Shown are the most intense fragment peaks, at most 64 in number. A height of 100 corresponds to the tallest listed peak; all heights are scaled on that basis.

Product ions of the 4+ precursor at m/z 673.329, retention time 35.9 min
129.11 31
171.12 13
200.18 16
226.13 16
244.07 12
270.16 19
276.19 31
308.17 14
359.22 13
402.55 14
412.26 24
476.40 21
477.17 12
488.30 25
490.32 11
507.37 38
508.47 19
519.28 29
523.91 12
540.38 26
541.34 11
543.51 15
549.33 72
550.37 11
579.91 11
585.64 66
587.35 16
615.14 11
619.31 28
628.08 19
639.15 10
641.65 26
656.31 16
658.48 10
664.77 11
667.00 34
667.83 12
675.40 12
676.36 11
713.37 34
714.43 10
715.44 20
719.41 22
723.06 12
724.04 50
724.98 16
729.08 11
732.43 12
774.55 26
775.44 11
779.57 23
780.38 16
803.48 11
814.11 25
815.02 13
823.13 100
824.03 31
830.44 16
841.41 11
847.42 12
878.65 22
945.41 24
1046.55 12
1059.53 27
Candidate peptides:
- KAPPLPAGADQPTNYAEQQGHGGETR: 99%
Elemental formula: C114H176N36O40
Share of listed intensity explained: 43%
Bond coverage: 13 of 25
Explained peaks: 276.19 = y2; 519.28 = y5; 656.31 = y6; 713.37 = y7; 841.41 = y8; 724.04 = y13++; 774.55 = y14++; 823.13 = y15++; 549.33 = y15+++; 200.18 = b2; 507.37 = b5; 675.40 = b7; 732.43 = b8; 803.48 = b9; 402.55 = b9++; 1046.55 = b11; 523.91 = b11++; 490.32 = b5-NH3; 587.35 = b6-NH3; 585.64 = y11++ or y16-H2O+++

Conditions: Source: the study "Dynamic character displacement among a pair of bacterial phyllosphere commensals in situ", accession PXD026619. Organisms in this study: Rhizobium sp. Leaf68 and Sphingomonas sp. Leaf257. The sample was digested using trypsin. Fragmentation was carried out by HCD, with Orbitrap Fusion as the instrument. MS2 resolution: low (0.5 m/z tolerance).